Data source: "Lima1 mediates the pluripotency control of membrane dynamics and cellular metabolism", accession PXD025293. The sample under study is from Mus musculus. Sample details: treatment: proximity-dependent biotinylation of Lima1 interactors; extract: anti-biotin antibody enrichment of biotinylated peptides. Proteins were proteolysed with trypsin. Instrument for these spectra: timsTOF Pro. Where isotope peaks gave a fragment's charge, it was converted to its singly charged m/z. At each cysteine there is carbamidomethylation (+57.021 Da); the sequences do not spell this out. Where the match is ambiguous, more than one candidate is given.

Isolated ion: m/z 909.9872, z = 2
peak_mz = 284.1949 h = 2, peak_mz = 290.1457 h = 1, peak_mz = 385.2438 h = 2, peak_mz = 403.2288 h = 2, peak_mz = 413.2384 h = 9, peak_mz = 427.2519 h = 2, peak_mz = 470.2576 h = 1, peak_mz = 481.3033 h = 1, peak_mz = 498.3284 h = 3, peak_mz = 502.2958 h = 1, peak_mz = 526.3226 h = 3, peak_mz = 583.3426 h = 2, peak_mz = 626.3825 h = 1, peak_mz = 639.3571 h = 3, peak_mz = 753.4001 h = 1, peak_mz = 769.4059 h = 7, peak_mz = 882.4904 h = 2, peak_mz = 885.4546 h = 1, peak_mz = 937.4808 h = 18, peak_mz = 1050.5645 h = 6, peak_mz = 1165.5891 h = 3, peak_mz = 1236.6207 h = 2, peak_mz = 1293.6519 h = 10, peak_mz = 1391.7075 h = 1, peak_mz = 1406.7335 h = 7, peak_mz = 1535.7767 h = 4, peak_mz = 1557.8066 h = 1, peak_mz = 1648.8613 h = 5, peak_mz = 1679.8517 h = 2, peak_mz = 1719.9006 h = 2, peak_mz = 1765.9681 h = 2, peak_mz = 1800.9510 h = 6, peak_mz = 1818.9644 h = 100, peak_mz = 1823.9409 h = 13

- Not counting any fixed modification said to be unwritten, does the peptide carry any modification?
  Nope.

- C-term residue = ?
  R = arginine.

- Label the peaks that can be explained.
  290.1457  y2 +DR
403.2288  y3 +I
502.2958  y4 +V
639.3571  y5 +H
753.4001  y6 +N
937.4808  y8 +PS
1050.5645  y9 +L
1165.5891  y10 +D
1236.6207  y11 +A
1293.6519  y12 +G
1406.7335  y13 +I
1535.7767  y14 +E
1648.8613  y15 +L
1719.9006  y16 +A
284.1949  b3 +VAL
413.2384  b4 +E
526.3226  b5 +I
583.3426  b6 +G
769.4059  b8 +AD
882.4904  b9 +L
385.2438  a4
498.3284  a5
1818.9644  precursor
427.2519  internal ALEI

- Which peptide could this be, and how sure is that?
  1. VALEIGADLPSNHVIDR (0.99)

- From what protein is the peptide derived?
  Protein arginine N-methyltransferase 5 (Prmt5, Q8CIG8), residues 204 to 220.